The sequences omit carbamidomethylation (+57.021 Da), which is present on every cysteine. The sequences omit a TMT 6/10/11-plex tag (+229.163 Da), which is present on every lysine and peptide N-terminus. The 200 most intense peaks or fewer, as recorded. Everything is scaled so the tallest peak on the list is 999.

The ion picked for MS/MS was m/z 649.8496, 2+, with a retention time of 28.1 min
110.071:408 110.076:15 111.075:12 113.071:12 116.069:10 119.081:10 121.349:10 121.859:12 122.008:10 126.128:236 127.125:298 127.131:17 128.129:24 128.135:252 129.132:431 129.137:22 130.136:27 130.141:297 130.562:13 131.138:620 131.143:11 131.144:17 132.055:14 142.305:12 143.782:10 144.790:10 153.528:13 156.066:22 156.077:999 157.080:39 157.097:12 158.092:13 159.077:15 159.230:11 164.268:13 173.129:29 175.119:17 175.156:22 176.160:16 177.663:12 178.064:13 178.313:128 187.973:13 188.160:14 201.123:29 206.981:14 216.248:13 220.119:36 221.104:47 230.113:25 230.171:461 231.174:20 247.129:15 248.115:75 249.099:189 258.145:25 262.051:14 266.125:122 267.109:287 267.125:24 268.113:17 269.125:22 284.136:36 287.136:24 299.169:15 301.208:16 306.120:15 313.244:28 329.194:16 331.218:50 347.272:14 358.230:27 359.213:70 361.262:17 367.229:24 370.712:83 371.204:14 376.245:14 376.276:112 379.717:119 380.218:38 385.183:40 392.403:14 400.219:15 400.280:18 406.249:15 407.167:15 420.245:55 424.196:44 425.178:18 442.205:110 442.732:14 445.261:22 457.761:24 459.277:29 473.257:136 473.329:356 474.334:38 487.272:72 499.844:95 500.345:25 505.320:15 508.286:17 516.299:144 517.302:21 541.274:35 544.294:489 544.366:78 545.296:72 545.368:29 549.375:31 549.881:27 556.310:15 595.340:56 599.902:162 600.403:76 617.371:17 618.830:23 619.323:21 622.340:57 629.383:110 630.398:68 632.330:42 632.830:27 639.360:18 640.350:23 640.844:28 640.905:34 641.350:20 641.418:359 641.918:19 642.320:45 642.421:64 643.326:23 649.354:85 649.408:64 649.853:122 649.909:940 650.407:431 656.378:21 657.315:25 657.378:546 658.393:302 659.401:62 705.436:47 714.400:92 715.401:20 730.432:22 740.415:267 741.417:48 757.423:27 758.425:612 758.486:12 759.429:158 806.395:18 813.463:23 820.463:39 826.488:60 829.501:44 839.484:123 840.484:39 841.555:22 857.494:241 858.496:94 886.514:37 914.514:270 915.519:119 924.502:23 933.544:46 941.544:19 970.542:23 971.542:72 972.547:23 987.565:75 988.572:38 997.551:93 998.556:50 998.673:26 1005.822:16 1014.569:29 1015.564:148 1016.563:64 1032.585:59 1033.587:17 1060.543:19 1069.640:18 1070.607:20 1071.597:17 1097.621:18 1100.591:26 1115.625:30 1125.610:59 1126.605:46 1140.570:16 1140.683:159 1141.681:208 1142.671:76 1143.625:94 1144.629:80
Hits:
* ENAITVGTQH	0.99
Formula: C52[13C]4H92N15[15N]O19
Monoisotopic mass: 1297.6829 Da
Mass error: +1.3 ppm
Matched intensity: 59%
Cleavage: one end was not made by the enzyme
Order not fixed by the main ion series: none
Identified fragments: 110.071 (immonium H) | 111.075 (immonium H isotope) | 126.128 (reporter ion) | 127.125 (reporter ion) | 127.131 (reporter ion) | 128.129 (reporter ion) | 128.135 (reporter ion) | 129.132 (reporter ion) | 129.137 (reporter ion) | 130.136 (reporter ion) | 130.141 (reporter ion) | 131.138 (reporter ion) | 131.143 (reporter ion) | 131.144 (reporter ion) | 156.077 (y1) | 157.080 (y1 isotope) | 157.097 (int VG) | 159.077 (int GT) | 173.129 (int TV-CO) | 201.123 (int TV) | 230.113 (int TQ) | 230.171 (tag ion) | 231.174 (tag ion isotope) | 258.145 (int TVG) | 266.125 (y2-H2O) | 267.109 (y2-NH3) | 268.113 (y2-NH3 isotope) | 269.125 (int GTQ-H2O) | 284.136 (y2) | 287.136 (int GTQ) | 331.218 (a1) | 359.213 (b1) | 385.183 (y3) | 400.219 (int NAIT) | 424.196 (y4-H2O) | 425.178 (y4-NH3) | 442.205 (y4) | 445.261 (a2) | 473.257 (b2) | 516.299 (a3) | 517.302 (a3 isotope) | 541.274 (y5) | 544.294 (b3) | 545.296 (b3 isotope) | 629.383 (a4) | 640.350 (b4-NH3) | 640.844 (precursor-H2O^2) | 641.350 (precursor-H2O^2 isotope) | 642.320 (y6) | 643.326 (y6 isotope) | 649.853 (precursor^2) | 657.378 (b4) | 730.432 (a5) | 740.415 (b5-H2O) | 741.417 (b5-H2O isotope) | 758.425 (b5) | 759.429 (b5 isotope) | 829.501 (a6) | 839.484 (b6-H2O) | 840.484 (b6-H2O isotope) | 857.494 (b6) | 858.496 (b6 isotope) | 914.514 (b7) | 915.519 (b7 isotope) | 987.565 (a8) | 988.572 (a8 isotope) | 997.551 (b8-H2O) | 998.556 (b8-H2O isotope) | 1015.564 (b8) | 1016.563 (b8 isotope) | 1115.625 (a9) | 1125.610 (b9-H2O) | 1126.605 (b9-H2O isotope) | 1143.625 (b9) | 1144.629 (b9 isotope)

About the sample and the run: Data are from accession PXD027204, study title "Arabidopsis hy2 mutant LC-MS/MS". Species sampled: Arabidopsis thaliana. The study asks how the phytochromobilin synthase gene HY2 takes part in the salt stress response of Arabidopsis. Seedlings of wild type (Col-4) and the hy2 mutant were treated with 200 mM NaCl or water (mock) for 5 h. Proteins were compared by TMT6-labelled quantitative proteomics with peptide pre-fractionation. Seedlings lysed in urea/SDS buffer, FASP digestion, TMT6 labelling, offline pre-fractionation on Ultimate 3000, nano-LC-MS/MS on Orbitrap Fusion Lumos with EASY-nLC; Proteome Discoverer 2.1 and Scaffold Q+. The sample: strain: Col-4; material: seedlings; genotype: wild type; medium: half-strength Murashige and Skoog, 1% sucrose, agar; fraction: 5. The digest was prepared with trypsin. Measured on Orbitrap Fusion Lumos (HCD).